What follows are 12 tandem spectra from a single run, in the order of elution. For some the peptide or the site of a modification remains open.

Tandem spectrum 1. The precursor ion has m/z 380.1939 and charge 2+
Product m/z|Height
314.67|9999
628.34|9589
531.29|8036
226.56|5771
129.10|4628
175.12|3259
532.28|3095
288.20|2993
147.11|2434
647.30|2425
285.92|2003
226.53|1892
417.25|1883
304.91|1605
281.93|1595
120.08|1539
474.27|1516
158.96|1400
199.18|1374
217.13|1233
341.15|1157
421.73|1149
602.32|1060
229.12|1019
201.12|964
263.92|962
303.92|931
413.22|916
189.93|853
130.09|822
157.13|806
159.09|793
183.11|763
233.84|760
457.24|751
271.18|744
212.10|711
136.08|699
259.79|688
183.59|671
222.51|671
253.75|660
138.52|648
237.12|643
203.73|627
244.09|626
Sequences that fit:
* MPGGEIR [98%]
Bond coverage: 6 of 6
Order taken from the database: none
Ion assignments: 175.12 = y1, 212.10 = internal PGG, 244.09 = internal GGE, 288.20 = y2, 314.67 = y6²⁺, 341.15 = internal PGGE, 417.25 = y3, 457.24 = y4-NH3, 474.27 = y4, 531.29 = y5, 628.34 = y6

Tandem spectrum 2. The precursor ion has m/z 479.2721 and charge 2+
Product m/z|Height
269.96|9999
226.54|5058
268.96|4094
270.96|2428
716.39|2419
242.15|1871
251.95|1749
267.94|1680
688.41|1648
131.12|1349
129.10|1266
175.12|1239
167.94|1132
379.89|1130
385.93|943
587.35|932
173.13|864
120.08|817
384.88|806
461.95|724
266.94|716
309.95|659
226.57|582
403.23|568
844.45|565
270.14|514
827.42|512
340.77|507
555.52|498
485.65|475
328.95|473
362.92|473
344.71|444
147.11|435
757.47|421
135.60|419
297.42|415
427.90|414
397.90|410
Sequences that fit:
* LQEAIVER [85%]
* something unlisted [15%]
Bond coverage: 5 of 7
Order taken from the database: A4-I5, V6-E7
Ion assignments: 175.12 = y1, 242.15 = b2, 403.23 = y3, 587.35 = y5, 716.39 = y6, 827.42 = y7-NH3, 844.45 = y7

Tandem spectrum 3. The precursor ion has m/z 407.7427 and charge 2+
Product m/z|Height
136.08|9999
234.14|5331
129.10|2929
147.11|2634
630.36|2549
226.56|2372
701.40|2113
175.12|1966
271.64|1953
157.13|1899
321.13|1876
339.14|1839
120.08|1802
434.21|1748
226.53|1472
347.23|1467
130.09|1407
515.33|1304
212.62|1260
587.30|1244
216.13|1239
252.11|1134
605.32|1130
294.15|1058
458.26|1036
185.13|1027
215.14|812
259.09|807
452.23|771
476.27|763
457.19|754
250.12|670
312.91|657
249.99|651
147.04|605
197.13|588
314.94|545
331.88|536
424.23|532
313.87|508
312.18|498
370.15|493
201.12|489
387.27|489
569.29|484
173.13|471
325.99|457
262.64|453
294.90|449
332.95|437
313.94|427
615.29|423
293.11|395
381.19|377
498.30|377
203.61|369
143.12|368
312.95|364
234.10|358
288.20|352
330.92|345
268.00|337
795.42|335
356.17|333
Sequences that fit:
* LADQVLR [90%]
Bond coverage: 6 of 6
Order taken from the database: none
Ion assignments: 157.13 = a2, 175.12 = y1, 185.13 = b2, 288.20 = y2, 387.27 = y3, 498.30 = y4-NH3, 515.33 = y4, 630.36 = y5, 701.40 = y6
Probably mixed in: GGHSIYEEISK, 3+, precursor 407.20. Ions: 147.11 = y1, 234.14 = y2, 252.11 = b3, 339.14 = b4, 347.23 = y3, 452.23 = b5, 476.27 = y4, 605.32 = y5, 615.29 = b6

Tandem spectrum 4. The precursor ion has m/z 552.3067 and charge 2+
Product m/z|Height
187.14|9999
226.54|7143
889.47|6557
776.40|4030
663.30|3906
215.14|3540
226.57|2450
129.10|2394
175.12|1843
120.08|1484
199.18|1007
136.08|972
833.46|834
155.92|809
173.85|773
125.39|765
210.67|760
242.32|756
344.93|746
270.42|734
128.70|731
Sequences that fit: unassigned

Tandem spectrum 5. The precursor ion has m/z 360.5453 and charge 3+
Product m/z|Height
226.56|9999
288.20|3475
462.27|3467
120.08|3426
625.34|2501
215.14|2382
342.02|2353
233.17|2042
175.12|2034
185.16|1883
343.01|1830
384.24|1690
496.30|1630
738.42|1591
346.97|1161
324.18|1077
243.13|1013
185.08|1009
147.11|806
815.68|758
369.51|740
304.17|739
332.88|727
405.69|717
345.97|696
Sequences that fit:
* VLELEAHLR [95%]
Bond coverage: 5 of 8
Order taken from the database: V1-E3, A6-H7
Ion assignments: 175.12 = y1, 185.16 = a2, 288.20 = y2, 304.17 = y5-H2O²⁺, 496.30 = y4, 625.34 = y5, 738.42 = y6

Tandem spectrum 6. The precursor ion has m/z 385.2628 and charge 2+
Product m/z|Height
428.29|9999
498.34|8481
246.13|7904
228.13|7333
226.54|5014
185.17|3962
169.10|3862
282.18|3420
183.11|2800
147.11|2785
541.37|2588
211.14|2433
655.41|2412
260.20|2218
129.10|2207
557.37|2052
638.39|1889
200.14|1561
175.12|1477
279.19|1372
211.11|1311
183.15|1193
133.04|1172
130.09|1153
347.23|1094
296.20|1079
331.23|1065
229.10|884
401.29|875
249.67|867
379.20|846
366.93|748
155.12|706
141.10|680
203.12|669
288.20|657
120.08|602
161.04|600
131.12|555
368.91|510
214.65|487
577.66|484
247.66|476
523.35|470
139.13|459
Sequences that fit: unidentified

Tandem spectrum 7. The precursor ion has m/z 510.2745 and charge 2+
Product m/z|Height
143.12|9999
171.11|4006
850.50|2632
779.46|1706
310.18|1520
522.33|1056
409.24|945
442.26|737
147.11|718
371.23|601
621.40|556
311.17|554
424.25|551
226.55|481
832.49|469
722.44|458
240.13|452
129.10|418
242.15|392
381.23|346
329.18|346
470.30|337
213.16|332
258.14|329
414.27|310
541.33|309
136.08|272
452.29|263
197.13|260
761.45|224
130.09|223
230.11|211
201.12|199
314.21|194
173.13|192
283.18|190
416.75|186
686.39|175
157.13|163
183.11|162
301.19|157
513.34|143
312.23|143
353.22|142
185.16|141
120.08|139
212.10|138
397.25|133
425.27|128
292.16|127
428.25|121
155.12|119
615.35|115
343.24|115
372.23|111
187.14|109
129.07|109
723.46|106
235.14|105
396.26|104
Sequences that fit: no peptide assigned
A peptide near this m/z would explain some peaks: GLAGTVLVYK, 2+, precursor 510.81. Ions: 147.11 = y1, 171.11 = b2, 242.15 = b3, 310.18 = y2, 409.24 = y3, 522.33 = y4, 621.40 = y5, 722.44 = y6, 779.46 = y7, 850.50 = y8

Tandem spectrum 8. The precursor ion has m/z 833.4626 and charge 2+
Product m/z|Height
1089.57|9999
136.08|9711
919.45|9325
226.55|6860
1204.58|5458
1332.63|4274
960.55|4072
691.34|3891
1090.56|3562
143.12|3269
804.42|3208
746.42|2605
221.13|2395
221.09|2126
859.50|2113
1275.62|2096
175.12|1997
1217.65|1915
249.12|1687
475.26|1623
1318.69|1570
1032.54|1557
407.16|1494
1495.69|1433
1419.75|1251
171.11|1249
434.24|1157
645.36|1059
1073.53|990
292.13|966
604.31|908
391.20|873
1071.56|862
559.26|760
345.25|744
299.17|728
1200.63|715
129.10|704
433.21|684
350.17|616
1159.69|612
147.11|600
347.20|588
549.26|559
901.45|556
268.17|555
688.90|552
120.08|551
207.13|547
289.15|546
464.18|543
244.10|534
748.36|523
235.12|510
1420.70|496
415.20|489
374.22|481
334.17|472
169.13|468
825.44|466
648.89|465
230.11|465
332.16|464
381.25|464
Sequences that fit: no reliable match
A peptide near this m/z would explain some peaks: GIYGADGIDLSETAQR, 2+, precursor 833.41. Ions: 171.11 = b2, 175.12 = y1, 334.17 = b3, 374.22 = y3, 475.26 = y4, 604.31 = y5, 691.34 = y6, 804.42 = y7, 919.45 = y8, 1032.54 = y9, 1204.58 = y11, 1275.62 = y12, 1332.63 = y13

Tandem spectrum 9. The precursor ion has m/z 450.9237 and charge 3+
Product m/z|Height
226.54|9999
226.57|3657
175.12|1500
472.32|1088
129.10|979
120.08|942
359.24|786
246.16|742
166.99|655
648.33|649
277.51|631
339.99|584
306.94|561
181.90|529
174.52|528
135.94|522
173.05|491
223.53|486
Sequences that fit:
* SGFKLQSMLLAR [90%]
Bond coverage: 4 of 11
Order taken from the database: S1-M8
Ion assignments: 120.08 = immonium F, 175.12 = y1, 246.16 = y2, 359.24 = y3, 472.32 = y4

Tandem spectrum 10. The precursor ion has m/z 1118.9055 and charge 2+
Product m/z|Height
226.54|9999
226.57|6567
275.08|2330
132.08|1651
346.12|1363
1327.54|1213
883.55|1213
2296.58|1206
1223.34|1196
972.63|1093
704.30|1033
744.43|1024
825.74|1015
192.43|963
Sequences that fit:
* NC[Carbamidomethyl]AC[Carbamidomethyl]SDSDFEC[Carbamidomethyl]EFNYYR [60%]
* something unlisted [40%]
Ion assignments: 275.08 = b2, 346.12 = b3, 1327.54 = y9

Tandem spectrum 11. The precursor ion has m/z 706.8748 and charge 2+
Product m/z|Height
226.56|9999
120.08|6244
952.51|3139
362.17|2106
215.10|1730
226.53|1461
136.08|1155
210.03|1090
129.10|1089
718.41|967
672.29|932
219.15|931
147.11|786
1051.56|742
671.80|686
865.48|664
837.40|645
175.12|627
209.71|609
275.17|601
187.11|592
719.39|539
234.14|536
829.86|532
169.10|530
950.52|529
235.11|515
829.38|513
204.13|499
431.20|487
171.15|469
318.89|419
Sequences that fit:
* VDFVSFTGSVVAGK [95%]
Bond coverage: 8 of 13
Order taken from the database: V1-D2, T7-V11
Ion assignments: 120.08 = immonium F, 129.10 = y1-H2O, 147.11 = y1, 187.11 = a2, 204.13 = y2, 215.10 = b2, 235.11 = internal SF, 275.17 = y3, 362.17 = b3, 718.41 = y8, 865.48 = y9, 952.51 = y10, 1051.56 = y11

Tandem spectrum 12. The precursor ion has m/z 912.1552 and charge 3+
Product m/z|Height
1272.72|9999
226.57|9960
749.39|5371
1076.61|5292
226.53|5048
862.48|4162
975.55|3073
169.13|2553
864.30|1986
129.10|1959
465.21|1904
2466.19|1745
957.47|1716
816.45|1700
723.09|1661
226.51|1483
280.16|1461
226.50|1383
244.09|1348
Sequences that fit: no peptide assigned

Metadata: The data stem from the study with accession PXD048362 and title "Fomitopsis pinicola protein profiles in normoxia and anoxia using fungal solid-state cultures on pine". Biological source: Fomitopsis pinicola. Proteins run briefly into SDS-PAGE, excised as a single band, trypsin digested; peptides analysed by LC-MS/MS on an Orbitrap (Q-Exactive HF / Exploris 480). Proteins were proteolysed with trypsin. Measured on Orbitrap Exploris 480.